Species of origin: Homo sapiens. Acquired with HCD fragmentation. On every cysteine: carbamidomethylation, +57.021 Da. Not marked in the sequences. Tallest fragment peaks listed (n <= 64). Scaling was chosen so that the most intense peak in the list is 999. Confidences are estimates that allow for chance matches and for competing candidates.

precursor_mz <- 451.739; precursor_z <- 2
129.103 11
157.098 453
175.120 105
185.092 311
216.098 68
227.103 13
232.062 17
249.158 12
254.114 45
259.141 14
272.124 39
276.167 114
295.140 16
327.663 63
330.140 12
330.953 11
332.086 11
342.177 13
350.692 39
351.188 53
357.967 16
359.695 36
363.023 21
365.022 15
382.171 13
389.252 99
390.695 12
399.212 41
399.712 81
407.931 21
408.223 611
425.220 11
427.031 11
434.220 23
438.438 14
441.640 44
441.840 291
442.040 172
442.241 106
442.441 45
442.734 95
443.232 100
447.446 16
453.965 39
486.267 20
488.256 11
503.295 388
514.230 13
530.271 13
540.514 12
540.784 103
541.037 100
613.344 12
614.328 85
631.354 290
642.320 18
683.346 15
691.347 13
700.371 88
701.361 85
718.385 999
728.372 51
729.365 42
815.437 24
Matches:
* SPSQNLTR - near certain, 99%
Explained intensity: 74% | Organism: Homo sapiens | Precursor neutral mass: 901.463 Da | Residues whose order the peaks leave open: none
Annotated peaks:
| m/z | ion |
|---|---|
| 157.098 | a2 |
| 175.120 | y1 |
| 185.092 | b2 |
| 216.098 | SQ internal |
| 254.114 | b3-H2O |
| 259.141 | y2-NH3 |
| 272.124 | b3 |
| 276.167 | y2 |
| 330.140 | SQN internal |
| 350.692 | y6-H2O^2 |
| 359.695 | y6^2 |
| 382.171 | b4-H2O |
| 389.252 | y3 |
| 399.712 | y7-NH3^2 |
| 408.223 | y7^2 |
| 442.734 | prec-H2O^2 |
| 443.232 | prec-H2O^2 iso1 |
| 486.267 | y4-NH3 |
| 503.295 | y4 |
| 514.230 | b5 |
| 613.344 | y5-H2O |
| 614.328 | y5-NH3 |
| 631.354 | y5 |
| 700.371 | y6-H2O |
| 701.361 | y6-NH3 |
| 718.385 | y6 |
| 815.437 | y7 |